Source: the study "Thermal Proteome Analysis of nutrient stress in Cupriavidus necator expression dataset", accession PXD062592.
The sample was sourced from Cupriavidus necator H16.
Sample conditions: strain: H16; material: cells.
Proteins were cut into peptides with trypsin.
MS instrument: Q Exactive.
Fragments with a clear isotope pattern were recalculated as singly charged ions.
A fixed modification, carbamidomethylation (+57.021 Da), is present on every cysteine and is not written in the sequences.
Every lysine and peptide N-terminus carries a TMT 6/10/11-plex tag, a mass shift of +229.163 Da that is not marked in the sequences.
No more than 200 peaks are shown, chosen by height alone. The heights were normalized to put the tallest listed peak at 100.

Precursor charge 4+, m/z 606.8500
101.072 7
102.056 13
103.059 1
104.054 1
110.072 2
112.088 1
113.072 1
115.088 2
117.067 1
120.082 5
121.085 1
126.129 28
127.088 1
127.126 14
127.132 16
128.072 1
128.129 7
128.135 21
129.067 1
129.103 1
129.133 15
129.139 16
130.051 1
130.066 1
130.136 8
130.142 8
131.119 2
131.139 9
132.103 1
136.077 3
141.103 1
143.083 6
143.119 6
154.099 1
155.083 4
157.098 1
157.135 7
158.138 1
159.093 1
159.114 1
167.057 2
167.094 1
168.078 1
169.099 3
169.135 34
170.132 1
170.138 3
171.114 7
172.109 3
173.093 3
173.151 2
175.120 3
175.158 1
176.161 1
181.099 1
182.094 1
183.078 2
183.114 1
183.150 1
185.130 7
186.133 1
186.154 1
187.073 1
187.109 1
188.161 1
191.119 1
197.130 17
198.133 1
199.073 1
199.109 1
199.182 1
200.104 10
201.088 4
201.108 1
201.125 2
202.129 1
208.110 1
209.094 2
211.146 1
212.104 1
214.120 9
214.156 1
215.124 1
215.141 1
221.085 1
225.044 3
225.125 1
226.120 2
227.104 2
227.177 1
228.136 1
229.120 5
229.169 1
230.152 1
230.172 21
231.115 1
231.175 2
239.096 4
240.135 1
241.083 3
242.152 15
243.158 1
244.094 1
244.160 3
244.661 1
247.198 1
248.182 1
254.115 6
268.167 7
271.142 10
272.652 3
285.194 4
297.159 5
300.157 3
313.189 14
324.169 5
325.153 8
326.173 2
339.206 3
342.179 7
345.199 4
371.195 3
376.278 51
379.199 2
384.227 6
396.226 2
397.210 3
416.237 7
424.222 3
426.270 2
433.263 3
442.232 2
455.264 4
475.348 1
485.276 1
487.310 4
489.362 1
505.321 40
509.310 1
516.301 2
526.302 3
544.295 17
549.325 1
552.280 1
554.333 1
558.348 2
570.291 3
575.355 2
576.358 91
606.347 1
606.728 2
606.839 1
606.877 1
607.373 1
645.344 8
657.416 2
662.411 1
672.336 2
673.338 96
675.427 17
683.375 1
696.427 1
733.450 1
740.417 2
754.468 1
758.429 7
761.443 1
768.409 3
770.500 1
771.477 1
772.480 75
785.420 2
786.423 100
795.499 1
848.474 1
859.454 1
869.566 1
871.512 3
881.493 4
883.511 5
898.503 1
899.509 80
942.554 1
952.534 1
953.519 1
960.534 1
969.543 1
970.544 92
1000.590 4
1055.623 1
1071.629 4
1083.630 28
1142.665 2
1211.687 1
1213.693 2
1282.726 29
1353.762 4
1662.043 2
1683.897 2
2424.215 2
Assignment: DAQELLAIQAAAVQ(deam)PVAEK
P(correct): 95%
Modified residues: deamidation on Q14 | Formula: C102[13C]8H184N24[15N]2O34 | Bonds covered: 17 of 18 | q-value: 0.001 | From protein: Phasin (phaP1, Q0KBV4) | Residues: 60-78
Assigned peaks: imm(Q) (101.072) | imm(E) (102.056) | imm(E) 13C (103.059) | int. AA-CO (115.088) | tag reporter (126.129) | tag reporter (127.126) | tag reporter (127.132) | tag reporter (128.129) | tag reporter (128.135) | tag reporter (129.133) | tag reporter (129.139) | tag reporter (130.136) | tag reporter (130.142) | tag reporter (131.139) | int. AA (143.083) | int. AV-CO (143.119) | int. LA-CO (157.135) | int. LA-CO 13C (158.138) | int. PV-CO (169.135) | int. PV-CO 13C (170.138) | int. AV (171.114) | int. AQ-CO (172.109) | int. AE-CO (173.093) | int. AE-H2O (183.078) | int. LA (185.130) | int. LA 13C (186.133) | int. PV (197.130) | int. PV 13C (198.133) | int. Q(deam)P-CO (199.109) | int. LL-CO (199.182) | int. AQ (200.104) | int. AE (201.088) | int. AQ 13C (201.108) | int. VQ(deam)-CO (201.125) | int. VQ(deam)-CO 13C (202.129) | int. AAA (214.120) | int. IQ-CO (214.156) | int. AAA 13C (215.124) | int. Q(deam)P (227.104) | int. LL (227.177) | int. VQ(deam) (229.120) | cleaved tag (230.172) | cleaved tag 13C (231.175) | int. IQ (242.152) | int. IQ 13C (243.158) | y2-H2O(2+) (244.160) | y2-H2O(2+) 13C (244.661) | int. PVA (268.167) | int. QAA (271.142) | int. AVQ(deam) (300.157) | int. AIQ (313.189) | int. VQ(deam)P (326.173) | int. QAAA (342.179) | b1 (345.199) | int. QEL (371.195) | y1 (376.278) | int. AIQA (384.227) | int. AVQ(deam)P (397.210) | b2 (416.237) | int. LAIQ (426.270) | int. AQEL (442.232) | y2-H2O (487.310) | y2 (505.321) | a3 (516.301) | b3 (544.295) | y3-H2O (558.348) | y3 (576.358) | a4 (645.344) | y4-H2O (657.416) | b4 (673.338) | y4 (675.427) | y5-H2O (754.468) | a5 (758.429) | b5-H2O (768.409) | y5 (772.480) | b5 (786.423) | a6 (871.512) | b6-H2O (881.493) | y6-H2O (883.511) | b6 (899.509) | a7 (942.554) | b7-H2O (952.534) | b7-NH3 (953.519) | b7 (970.544) | y7 (1000.590) | y8 (1071.629) | b8 (1083.630) | y9 (1142.665) | b9 (1211.687) | y10 (1213.693) | b10 (1282.726) | b11 (1353.762)